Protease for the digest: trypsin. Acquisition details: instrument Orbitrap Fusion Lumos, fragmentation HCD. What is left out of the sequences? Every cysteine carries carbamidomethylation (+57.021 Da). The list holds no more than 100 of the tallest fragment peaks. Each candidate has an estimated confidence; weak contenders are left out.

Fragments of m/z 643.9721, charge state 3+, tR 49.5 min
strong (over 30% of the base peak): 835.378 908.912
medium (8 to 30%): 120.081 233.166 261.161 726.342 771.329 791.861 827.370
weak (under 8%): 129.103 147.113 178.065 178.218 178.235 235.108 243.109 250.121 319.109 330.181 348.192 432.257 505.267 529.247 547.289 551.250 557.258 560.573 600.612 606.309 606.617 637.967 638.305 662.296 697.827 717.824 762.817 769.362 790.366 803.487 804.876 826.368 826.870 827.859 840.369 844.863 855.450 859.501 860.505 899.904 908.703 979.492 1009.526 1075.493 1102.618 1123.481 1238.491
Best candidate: IFSMGYRGPMNEDREK
Confidence: very high, 99%
Next best: none
Elemental formula: C82H128N24O26S2; Monoisotopic mass: 1928.8873 Da; Error: +3.7 ppm; Observed mass: 1928.894 Da
Peak assignments: {"120.08": "immonium F", "129.10": "y(1)-H2O", "147.11": "y(1)", "233.17": "a(2)", "235.11": "internal-FS", "261.16": "b(2)", "330.18": "b(3)-H2O", "348.19": "b(3)", "432.26": "y(3)", "529.25": "y(9)-H2O++", "547.29": "y(4)", "557.26": "y(14)+++", "637.97": "parent-H2O+++", "638.31": "parent-H2O+++ 13C", "697.83": "y(11)++", "717.82": "y(12)-NH3++", "726.34": "y(12)++", "790.37": "y(6)", "791.86": "y(13)++", "826.37": "y(14)-H2O++", "826.87": "y(14)-NH3++", "827.37": "y(14)-NH3++ 13C", "835.38": "y(14)++", "899.90": "y(15)-H2O++", "908.91": "y(15)++", "1075.49": "y(9)"}